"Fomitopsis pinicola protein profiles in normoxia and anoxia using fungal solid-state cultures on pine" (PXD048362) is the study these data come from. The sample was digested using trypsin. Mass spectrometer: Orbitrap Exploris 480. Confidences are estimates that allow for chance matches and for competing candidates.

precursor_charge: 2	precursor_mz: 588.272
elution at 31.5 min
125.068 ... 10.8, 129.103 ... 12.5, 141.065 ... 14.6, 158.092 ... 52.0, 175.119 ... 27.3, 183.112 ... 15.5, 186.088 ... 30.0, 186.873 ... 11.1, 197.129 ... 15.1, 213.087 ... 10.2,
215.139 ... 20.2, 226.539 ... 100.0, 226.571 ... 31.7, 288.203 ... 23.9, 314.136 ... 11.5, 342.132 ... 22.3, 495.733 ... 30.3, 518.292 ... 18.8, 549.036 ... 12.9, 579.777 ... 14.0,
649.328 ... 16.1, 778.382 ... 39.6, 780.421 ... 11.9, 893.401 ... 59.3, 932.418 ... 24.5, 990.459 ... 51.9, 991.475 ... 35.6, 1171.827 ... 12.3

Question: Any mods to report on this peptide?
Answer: None.

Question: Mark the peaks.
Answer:
158.092  a2
175.119  y1
186.088  b2
213.087  internal-PD
288.203  y2
342.132  internal-PDE
495.733  y8 2+
518.292  y4
649.328  y5
778.382  y6
893.401  y7
990.459  y8

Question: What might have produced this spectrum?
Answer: NAPDEMTEIR
Probability: 99%

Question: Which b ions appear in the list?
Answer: b2.

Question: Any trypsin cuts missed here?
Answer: Missed cleavages: none.